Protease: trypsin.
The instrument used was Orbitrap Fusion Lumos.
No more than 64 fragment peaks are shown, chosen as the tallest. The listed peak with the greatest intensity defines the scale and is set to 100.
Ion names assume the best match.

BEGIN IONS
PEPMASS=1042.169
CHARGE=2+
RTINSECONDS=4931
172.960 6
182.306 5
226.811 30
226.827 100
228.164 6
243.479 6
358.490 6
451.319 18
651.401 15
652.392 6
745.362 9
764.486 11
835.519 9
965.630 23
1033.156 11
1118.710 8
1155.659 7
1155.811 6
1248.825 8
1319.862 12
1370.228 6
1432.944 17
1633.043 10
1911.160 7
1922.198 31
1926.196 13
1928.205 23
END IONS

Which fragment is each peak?
451.319 [y(1) +K[TMTpro]]; 651.401 [y(3) +AE]; 764.486 [y(4) +I]; 835.519 [y(5) +A]; 1118.710 [y(8) +GLL]; 965.630 [b(3) +[TMTpro]-LK[TMTpro]D]; 1248.825 [b(6) +GLL]; 1319.862 [b(7) +A]; 1432.944 [b(8) +I]; 1633.043 [b(10) +AE]; 1033.156 [precursor-H2O²⁺]

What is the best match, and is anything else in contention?
  [TMTpro]-LK[TMTpro]DGLLAIAEK[TMTpro] | 0.99